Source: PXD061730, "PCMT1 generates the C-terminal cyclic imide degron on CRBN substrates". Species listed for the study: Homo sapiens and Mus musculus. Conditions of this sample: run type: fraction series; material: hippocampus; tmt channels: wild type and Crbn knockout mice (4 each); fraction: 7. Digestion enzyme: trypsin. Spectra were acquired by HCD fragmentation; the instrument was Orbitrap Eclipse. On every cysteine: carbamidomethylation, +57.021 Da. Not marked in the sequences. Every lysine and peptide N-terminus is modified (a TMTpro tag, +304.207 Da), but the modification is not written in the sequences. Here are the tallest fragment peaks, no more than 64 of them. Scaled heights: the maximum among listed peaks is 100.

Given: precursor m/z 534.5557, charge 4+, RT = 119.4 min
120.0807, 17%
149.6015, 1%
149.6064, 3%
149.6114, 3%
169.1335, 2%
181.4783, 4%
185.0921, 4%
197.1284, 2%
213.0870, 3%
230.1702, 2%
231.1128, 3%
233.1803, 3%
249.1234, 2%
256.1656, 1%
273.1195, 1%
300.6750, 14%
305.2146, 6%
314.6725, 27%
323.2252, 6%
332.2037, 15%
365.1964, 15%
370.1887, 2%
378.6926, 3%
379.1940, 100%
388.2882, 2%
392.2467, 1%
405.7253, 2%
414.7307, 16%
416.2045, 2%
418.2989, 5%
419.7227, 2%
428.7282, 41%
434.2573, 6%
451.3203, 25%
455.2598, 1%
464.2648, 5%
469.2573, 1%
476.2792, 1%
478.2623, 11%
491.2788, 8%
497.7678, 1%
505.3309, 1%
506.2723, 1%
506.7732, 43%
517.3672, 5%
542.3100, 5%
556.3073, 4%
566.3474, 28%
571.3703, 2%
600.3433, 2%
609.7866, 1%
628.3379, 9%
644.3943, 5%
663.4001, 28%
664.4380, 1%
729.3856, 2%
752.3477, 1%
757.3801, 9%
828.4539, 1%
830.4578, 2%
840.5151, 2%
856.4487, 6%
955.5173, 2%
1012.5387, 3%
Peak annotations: y1 +K (451.3203) | y2 +D (566.3474) | y3 +P (663.4001) | y3++ (332.2037) | b1 +E (434.2573) | b2 +G (491.2788) | b3 +H (628.3379) | b3++ (314.6725) | b4 +E (757.3801) | b4++ (379.1940) | b5 +V (856.4487) | b5++ (428.7282) | b6 +V (955.5173) | b6++ (478.2623) | b7 +G (1012.5387) | b7++ (506.7732) | b8++ +V (556.3073) | b4-H2O++ (370.1887) | b5-H2O++ (419.7227) | b6-H2O++ (469.2573) | b7-H2O++ (497.7678) | a3 (600.3433) | a4 (729.3856) | a5 (828.4539) | int. PD-CO (185.0921) | int. PD (213.0870) | int. FT-H2O (231.1128) | int. FT (249.1234) | int. VVG (256.1656) | immonium F (120.0807) | intact tag (305.2146)
Proposed peptides:
  EGHEVVGVFTIPDK (0.99)
Mass error: +0.8 ppm | Backbone bonds with an ion: 11 of 13 | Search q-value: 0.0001 | From protein: Cytosolic 10-formyltetrahydrofolate dehydrogenase (Aldh1l1, Q8R0Y6) | Location: 22-35 | Protein's organism: Mus musculus | Neutral mass: 2134.194 Da | Residues whose order the peaks leave open: F9-I11